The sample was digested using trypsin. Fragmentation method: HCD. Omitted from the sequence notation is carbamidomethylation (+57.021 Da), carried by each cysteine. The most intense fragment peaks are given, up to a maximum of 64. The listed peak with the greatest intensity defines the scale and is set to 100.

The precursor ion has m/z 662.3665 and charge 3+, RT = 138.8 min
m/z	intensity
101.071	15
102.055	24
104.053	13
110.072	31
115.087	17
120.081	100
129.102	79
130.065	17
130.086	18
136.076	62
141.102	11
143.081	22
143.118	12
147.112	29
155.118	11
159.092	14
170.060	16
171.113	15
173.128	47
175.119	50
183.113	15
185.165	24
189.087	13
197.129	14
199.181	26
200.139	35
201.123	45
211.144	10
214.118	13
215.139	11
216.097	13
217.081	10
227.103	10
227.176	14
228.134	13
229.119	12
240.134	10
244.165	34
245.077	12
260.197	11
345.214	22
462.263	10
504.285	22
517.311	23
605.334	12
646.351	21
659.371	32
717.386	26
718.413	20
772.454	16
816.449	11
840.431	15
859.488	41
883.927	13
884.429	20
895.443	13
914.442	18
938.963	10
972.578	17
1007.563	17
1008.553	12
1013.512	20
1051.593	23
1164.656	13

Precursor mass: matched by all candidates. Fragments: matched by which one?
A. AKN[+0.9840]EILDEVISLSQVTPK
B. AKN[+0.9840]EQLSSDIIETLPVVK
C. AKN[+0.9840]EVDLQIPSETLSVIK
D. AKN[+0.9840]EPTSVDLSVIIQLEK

(A)

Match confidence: 99%
What each peak is: 147.11 y1; 244.17 y2; 345.21 y3; 659.37 y6; 772.45 y7; 859.49 y8; 972.58 y9; 200.14 b2; 914.44 b8; 1013.51 b9; 129.10 y1-18; 130.09 y1-17; 183.11 b2-17; 101.07 Imm-Q; 102.06 Imm-E